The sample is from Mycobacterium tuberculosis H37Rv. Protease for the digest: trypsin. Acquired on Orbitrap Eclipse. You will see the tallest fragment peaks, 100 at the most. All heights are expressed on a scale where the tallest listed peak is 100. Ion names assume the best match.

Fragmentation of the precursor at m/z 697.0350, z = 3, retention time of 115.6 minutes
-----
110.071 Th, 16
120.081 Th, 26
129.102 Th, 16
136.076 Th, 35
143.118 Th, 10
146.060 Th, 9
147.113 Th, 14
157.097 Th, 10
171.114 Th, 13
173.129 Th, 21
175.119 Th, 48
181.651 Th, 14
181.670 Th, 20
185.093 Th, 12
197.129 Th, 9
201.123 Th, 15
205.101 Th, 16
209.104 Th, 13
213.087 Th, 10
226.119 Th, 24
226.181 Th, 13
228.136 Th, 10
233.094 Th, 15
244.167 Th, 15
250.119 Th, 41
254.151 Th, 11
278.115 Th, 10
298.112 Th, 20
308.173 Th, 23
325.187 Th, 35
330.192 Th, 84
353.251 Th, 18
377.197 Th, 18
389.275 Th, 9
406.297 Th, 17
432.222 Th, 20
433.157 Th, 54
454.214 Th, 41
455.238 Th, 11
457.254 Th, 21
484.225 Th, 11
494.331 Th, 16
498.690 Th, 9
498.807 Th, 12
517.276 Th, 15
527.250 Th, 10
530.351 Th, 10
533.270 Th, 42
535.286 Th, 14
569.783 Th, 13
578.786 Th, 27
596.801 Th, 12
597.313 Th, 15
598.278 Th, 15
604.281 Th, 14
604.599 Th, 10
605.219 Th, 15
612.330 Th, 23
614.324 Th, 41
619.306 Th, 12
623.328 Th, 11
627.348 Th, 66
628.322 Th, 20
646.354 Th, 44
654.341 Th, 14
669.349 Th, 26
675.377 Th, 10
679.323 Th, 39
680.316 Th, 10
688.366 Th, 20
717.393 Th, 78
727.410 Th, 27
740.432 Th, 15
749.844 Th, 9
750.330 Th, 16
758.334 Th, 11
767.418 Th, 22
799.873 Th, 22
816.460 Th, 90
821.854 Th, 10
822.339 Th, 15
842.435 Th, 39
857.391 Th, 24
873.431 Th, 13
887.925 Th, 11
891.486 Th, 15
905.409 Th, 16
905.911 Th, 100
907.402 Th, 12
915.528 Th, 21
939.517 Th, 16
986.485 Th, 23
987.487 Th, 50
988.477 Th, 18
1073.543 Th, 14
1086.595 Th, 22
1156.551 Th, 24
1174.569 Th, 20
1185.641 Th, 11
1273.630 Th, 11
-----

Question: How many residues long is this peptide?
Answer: It contains 20 residues.

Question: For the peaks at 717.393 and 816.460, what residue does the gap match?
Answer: Observed difference: 99.067. Matching residue: valine (V). Residue mass: 99.068.

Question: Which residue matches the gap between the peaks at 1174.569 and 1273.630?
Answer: The gap equals 99.061 and corresponds to valine (V), which has a residue mass of 99.068.

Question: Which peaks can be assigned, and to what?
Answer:
175.119  y1 +R
432.222  y4 +AAD
533.270  y5 +T
646.354  y6 +I
717.393  y7 +A
816.460  y8 +V
915.528  y9 +V
614.324  b5
727.410  b6 +I
842.435  b7 +D
1174.569  b11
1273.630  b12 +V
1156.551  b11-H2O
578.786  b11-H2O(2+)
628.322  b12-H2O(2+)
891.486  b18-H2O(2+)

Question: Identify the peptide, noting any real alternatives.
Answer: QRDTLIDSSGTVVAITAADR
Match probability: 0.99
Other candidates: none

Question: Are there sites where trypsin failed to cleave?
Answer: 1 in total, after R2.

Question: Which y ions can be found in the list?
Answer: y1, y4, y5, y6, y7, y8 and y9.

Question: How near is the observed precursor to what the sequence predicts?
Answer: The calculated m/z is 697.0343, so the error is +1.0 ppm.

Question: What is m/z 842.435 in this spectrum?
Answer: The signal at m/z 842.435 is annotated b7: the first 7 residues (QRDTLID), charge 1+.